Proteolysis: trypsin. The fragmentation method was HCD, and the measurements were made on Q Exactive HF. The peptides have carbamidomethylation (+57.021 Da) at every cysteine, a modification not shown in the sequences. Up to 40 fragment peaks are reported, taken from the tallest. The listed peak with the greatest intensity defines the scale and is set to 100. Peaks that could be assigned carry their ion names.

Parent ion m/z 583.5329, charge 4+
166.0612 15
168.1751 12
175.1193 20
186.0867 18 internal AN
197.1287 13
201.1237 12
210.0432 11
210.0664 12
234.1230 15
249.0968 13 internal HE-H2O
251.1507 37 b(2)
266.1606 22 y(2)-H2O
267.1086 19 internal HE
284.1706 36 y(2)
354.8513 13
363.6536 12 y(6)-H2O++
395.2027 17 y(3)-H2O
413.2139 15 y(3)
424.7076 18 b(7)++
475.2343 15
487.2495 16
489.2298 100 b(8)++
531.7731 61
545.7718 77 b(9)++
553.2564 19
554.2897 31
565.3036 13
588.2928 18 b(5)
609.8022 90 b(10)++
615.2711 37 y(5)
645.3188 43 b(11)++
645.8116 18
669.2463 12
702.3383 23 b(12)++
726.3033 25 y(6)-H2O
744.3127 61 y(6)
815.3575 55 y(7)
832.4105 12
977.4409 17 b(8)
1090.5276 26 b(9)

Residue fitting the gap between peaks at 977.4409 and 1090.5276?
Gap: 113.0867 | Match: leucine or isoleucine (L/I) | Residue mass: 113.0841

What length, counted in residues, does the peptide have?
Residue count: 20.

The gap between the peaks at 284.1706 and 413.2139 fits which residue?
Gap 129.0433: glutamate (E), residue mass 129.0426.

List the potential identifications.
IHEAHLM[+15.9949]EIQANLAESDEHK - 99%

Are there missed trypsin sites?
Zero.